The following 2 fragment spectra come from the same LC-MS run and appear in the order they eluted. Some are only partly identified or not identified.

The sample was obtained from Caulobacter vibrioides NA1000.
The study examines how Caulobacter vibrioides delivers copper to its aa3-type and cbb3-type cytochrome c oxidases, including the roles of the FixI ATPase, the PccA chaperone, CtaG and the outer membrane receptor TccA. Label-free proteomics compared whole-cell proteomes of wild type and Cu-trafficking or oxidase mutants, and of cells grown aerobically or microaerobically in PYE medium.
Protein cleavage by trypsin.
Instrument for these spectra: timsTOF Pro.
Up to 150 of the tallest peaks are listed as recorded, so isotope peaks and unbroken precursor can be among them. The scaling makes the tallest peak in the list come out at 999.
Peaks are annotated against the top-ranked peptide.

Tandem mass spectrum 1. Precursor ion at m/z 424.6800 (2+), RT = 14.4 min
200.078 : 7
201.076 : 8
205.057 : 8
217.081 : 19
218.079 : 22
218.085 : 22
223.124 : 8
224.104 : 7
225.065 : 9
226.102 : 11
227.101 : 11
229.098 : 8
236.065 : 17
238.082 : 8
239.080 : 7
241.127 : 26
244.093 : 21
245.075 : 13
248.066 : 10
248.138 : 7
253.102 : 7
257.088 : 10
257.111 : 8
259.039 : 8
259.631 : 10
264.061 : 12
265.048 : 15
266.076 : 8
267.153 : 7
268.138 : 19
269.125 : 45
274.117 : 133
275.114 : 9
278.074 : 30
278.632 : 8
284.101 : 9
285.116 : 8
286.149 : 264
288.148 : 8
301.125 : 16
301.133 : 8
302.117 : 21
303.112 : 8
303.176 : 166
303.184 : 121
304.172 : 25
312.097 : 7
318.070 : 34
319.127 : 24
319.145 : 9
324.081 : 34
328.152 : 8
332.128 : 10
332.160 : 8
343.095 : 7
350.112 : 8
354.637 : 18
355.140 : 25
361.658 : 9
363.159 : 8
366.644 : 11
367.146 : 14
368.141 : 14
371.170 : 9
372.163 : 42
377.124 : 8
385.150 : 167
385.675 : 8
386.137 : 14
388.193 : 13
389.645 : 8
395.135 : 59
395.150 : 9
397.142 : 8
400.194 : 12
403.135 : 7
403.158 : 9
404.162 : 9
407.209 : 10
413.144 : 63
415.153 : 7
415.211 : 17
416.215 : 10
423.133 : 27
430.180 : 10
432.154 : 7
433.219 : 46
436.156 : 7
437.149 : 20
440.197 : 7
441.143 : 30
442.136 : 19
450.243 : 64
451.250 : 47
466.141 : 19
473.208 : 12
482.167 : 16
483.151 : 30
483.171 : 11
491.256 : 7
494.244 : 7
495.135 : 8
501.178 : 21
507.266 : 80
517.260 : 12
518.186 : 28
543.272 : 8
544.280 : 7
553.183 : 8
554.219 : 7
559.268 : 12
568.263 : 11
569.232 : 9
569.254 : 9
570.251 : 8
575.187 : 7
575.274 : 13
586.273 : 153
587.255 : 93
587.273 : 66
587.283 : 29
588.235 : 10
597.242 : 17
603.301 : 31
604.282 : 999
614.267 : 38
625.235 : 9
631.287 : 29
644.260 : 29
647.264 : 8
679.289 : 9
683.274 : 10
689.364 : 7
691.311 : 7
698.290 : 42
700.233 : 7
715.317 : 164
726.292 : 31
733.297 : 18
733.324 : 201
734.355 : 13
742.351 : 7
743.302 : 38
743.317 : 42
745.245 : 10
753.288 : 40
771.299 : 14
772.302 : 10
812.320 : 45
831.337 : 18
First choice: unassigned
Measured neutral mass: 847.345 Da

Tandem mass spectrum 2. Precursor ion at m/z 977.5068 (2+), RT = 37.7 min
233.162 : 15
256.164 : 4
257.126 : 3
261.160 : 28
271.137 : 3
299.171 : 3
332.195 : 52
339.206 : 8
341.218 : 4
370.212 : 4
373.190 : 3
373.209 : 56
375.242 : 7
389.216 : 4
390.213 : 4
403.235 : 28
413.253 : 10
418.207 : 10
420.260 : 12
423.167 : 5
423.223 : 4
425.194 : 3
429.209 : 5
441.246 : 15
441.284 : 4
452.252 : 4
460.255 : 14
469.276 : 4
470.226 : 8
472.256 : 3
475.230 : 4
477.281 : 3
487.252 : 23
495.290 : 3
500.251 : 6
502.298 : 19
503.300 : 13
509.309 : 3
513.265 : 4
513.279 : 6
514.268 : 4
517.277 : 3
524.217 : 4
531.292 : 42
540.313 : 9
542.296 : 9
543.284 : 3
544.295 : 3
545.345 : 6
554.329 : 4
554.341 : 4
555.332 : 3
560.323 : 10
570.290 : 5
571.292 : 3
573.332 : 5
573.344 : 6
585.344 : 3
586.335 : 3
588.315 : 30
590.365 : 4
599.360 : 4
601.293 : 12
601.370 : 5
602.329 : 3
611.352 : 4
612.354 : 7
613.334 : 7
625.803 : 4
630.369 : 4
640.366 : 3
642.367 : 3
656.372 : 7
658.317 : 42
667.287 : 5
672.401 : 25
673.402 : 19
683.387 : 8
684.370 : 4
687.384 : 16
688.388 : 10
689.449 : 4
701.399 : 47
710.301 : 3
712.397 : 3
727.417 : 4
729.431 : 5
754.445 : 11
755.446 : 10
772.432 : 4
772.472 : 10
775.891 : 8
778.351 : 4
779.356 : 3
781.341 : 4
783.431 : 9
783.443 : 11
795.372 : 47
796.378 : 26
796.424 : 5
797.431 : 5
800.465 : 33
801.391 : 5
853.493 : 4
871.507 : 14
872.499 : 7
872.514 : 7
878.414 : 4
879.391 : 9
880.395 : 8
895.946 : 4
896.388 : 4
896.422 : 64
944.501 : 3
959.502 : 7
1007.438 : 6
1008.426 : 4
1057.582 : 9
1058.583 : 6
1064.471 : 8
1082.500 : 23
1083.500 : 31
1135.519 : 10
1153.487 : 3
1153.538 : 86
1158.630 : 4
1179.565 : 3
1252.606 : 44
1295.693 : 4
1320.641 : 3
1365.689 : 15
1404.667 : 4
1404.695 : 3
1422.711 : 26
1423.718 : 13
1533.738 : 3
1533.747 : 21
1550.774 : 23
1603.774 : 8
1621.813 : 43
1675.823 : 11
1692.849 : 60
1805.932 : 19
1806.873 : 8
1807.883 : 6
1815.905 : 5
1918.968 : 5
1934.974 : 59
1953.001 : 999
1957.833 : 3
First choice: unidentified
Measured neutral mass: 1952.999 Da
A peptide near this m/z would explain some peaks: FLAAQGLVAWTHGNNPEK/2 at m/z 977.00, with 261.160 (b2) | 332.195 (b3) | 373.209 (y3) | 403.235 (b4) | 487.252 (y4) | 531.292 (b5) | 588.315 (b6) | 601.293 (y5) | 658.317 (y6) | 701.399 (b7) | 795.372 (y7) | 800.465 (b8) | 871.507 (b9) | 896.422 (y8) | 1057.582 (b10) | 1082.500 (y9) | 1153.538 (y10) | 1158.630 (b11) | 1252.606 (y11) | 1295.693 (b12) | 1365.689 (y12) | 1422.711 (y13) | 1550.774 (y14) | 1621.813 (y15) | 1692.849 (y16) | 1805.932 (y17)